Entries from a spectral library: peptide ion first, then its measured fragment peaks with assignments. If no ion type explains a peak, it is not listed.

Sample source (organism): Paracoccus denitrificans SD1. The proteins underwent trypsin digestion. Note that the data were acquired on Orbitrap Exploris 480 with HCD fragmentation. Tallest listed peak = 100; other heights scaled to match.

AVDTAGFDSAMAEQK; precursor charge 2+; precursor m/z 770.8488
129.1024 10 y1-H2O
143.1178 75 a2
147.1129 11 y1
171.1126 49 b2
173.0921 6 int. TA
189.0864 11 int. DT-CO
199.0719 9 int. DT-H2O
217.0822 24 int. DT
257.1613 7 y2-H2O
258.1075 6 int. EQ
258.1440 11 a3
270.1084 20 int. DTA-H2O
275.1710 14 y2
286.1389 28 b3
288.1185 7 int. DTA
369.1770 22 b4-H2O
386.2050 13 y3-H2O
387.1866 15 b4
404.2118 11 y3
440.2143 15 b5-H2O
475.2502 26 y4
606.2928 17 y5
764.3578 26 y7
879.3853 40 y8
1026.4531 25 y9
1083.4764 100 y10
1154.5128 37 y11
1255.5543 15 y12
1370.5918 22 y13
Confidence in the match: 0.99

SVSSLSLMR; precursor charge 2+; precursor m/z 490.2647
72.0815 46 Imm-V
86.0970 87 Imm-L/I
104.0530 4 Imm-M
112.0875 4 Imm-R-NH3
159.1127 100 a2
175.1190 19 y1
187.1077 30 b2
245.1317 21 y4-NH3++
506.2767 14 y4
619.3627 7 y5
706.3904 10 y6
793.4227 66 y7
Confidence in the match: 0.99